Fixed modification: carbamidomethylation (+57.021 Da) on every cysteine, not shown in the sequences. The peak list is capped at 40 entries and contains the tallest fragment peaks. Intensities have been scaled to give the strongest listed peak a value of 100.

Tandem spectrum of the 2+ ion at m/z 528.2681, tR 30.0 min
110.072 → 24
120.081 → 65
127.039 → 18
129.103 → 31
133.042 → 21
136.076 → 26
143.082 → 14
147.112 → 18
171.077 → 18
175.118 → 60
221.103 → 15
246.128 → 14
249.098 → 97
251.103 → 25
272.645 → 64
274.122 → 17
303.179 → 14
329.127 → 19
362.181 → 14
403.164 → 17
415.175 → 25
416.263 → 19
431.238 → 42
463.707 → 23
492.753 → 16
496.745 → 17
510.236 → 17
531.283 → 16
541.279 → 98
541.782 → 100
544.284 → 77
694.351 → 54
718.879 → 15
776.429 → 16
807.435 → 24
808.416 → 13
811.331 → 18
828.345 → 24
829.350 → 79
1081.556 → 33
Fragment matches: 175.118: y1 +R | 416.263: y4 +GAL | 531.283: y5 +D | 694.351: y6 +Y | 807.435: y7 +I | 249.098: b2 +[-17.0265]-QH | 362.181: b3 +I | 221.103: a2 | 110.072: imm. H | 136.076: imm. Y
Candidates, best first:
1. [-17.0265]-QHIYDGALR, firm
Mods: cyclisation to pyroglutamate on the N-terminus; Theoretical neutral mass: 1054.5196 Da; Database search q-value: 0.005; Organism: Rattus norvegicus; Measured neutral mass: 1054.522 Da; Residues whose order the peaks leave open: Q1-H2, G6-L8

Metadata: The sample comes from Rattus norvegicus. Protein digestion was performed with trypsin. Tandem mass spectra were obtained on Orbitrap Fusion by means of HCD fragmentation.